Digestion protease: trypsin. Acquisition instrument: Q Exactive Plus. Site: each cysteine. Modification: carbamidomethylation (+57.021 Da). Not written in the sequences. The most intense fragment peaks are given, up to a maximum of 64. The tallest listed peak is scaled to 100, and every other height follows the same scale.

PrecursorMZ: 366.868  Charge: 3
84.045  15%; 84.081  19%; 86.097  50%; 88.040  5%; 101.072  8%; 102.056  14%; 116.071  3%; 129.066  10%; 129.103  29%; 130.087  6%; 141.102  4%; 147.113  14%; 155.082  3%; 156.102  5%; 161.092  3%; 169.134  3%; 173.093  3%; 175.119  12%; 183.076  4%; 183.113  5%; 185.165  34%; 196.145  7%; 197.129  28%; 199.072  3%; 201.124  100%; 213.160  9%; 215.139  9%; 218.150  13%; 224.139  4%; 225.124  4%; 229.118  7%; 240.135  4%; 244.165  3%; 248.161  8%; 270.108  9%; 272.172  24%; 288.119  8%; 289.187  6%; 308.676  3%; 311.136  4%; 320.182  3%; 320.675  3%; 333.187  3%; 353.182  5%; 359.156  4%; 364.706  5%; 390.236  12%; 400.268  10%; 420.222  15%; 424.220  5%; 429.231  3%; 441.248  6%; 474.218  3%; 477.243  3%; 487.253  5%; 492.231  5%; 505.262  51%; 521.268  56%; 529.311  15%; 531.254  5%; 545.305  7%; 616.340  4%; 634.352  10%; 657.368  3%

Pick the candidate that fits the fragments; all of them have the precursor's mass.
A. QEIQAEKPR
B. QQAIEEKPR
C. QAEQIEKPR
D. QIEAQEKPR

The answer is QIEAQEKPR, option D. Matched b and y ions by option: 5 for A, 5 for B, 4 for C and 7 for D.

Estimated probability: 99%
Marked peaks:
| m/z | ion |
|---|---|
| 175.119 | y1 |
| 272.172 | y2 |
| 400.268 | y3 |
| 529.311 | y4 |
| 657.368 | y5 |
| 364.706 | y6++ |
| 429.231 | y7++ |
| 320.182 | y5-H2O++ |
| 320.675 | y5-NH3++ |
| 420.222 | y7-H2O++ |
| 224.139 | b2-H2O |
| 225.124 | b2-NH3 |
| 353.182 | b3-H2O |
| 424.220 | b4-H2O |
| 101.072 | a1 |
| 84.045 | imm E-H2O |
| 84.081 | imm K-NH3 |
| 86.097 | imm L/I |
| 102.056 | imm E |